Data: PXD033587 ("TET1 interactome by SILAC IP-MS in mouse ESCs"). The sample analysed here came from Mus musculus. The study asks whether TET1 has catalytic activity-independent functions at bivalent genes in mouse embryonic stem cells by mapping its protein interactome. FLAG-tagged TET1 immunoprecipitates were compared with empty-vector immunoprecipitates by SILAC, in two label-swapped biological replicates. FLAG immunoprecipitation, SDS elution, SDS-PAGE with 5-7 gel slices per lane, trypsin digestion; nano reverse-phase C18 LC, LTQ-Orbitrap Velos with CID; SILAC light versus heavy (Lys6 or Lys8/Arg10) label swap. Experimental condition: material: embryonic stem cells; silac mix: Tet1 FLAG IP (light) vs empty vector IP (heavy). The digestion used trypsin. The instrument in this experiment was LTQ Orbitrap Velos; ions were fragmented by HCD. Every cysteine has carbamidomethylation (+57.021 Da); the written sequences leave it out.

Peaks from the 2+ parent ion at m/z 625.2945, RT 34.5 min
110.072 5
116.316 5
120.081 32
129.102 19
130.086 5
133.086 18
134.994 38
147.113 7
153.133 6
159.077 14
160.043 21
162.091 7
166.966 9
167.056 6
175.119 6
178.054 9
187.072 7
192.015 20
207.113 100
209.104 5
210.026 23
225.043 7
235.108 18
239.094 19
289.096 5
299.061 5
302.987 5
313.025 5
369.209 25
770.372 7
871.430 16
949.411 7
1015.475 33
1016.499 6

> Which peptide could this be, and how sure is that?
SFGSTCQLSEK(+6) - 0.99

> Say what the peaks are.
imm F 120.081 | y1 153.133 | a2 207.113 | b2 235.108 | CQ internal 289.096 | y3 369.209 | y7 871.430 | y9 1015.475